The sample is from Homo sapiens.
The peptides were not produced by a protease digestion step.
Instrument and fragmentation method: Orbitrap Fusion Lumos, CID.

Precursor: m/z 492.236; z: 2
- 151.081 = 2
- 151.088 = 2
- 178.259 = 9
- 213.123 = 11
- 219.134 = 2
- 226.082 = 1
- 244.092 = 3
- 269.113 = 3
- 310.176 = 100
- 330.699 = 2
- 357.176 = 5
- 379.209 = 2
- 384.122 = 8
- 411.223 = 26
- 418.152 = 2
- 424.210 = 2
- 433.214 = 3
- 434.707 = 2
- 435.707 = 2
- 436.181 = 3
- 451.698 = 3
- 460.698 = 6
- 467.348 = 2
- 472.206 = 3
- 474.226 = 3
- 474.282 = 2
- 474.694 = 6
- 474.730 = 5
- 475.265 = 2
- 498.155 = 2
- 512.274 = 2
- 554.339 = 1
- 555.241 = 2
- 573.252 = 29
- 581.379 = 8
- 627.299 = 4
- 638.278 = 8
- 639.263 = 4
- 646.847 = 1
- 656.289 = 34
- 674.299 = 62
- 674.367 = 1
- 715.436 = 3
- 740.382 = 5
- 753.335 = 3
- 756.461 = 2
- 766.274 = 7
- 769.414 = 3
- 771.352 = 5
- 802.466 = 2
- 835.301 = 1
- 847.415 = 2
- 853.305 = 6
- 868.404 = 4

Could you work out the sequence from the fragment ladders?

Converting the precursor at m/z 492.236 (2+) to neutral mass gives 982.457 Da.

y series | from C-terminus | start H2O + H+ (19.018):
y2 213.123: +194.105 = perhaps P + P
y3 310.176: +97.053 = P
y4 411.223: +101.047 = T
y5 512.274: +101.051 = T
y6 627.299: +115.025 = D
y7 740.382: +113.083 = L/I
Gap from the last y ion to MH+: 243.08 = a mass that would fit D + Q, or E + N, or G + W

b series, read from the N-terminus, starting from a proton (1.007):
b2 244.092: +243.085 = a mass that would fit D + Q, or E + N, or G + W
b3 357.176: +113.084 = L/I
b4 472.206: +115.030 = D
b5 573.252: +101.046 = T
b6 674.299: +101.047 = T
b7 771.352: +97.053 = P
b8 868.404: +97.052 = P
Last b -> MH+ - H2O (whole peptide): 97.05 = P

Reading, N- to C-terminus: [243.085 Da]LDTTPPP (unresolved stretches are given as masses). I and L are not distinguished.

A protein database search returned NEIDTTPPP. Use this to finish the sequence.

Gap 243.085 -> NE (243.086)
Total: 982.461 Da calculated, 982.457 Da from the precursor.

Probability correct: 0.99
Peak annotations:
213.123: y2
226.082: b2-18
244.092: b2
310.176: y3
357.176: b3
411.223: y4
472.206: b4
512.274: y5
555.241: b5-18
573.252: b5
627.299: y6
656.289: b6-18
674.299: b6
740.382: y7
753.335: b7-18
771.352: b7
868.404: b8